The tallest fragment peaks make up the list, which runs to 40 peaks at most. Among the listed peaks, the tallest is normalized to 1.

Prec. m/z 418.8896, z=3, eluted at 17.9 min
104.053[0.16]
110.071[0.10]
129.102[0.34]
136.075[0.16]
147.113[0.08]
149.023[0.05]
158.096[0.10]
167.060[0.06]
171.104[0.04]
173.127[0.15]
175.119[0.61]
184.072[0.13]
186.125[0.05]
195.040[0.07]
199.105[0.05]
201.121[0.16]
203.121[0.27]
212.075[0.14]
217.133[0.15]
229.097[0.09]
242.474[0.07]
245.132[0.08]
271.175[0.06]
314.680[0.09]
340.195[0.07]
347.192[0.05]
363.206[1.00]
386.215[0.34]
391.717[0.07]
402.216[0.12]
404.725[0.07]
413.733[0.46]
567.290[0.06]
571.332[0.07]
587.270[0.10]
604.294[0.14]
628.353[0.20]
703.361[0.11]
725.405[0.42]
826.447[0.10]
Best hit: NNTVTPGGKPNR
Assignment confidence: confident, 99%
Chemical formula: C51H87N19O18
Calculated mass: 1253.6476 Da
Share of listed intensity explained: 53%
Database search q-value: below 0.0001
Order not shown by the fragments: T3-V4, G8-K9, P10-N11
Fragment assignments: 175.12 y1+ +R, 386.22 y3+ +PN, 571.33 y5+ +GK, 628.35 y6+ +G, 314.68 y6++, 725.41 y7+ +P, 363.21 y7++, 826.45 y8+ +T, 413.73 y8++, 229.10 b2+ +NN, 404.73 y8-H2O++, 186.13 internal GK

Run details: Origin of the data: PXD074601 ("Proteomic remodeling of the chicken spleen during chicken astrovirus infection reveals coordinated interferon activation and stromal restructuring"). Sample from Gallus gallus. Experimental condition: strain: specific-pathogen-free White Leghorn; material: spleen; time: 4 days post-infection. The protease used was trypsin. The instrument in this experiment was Q Exactive.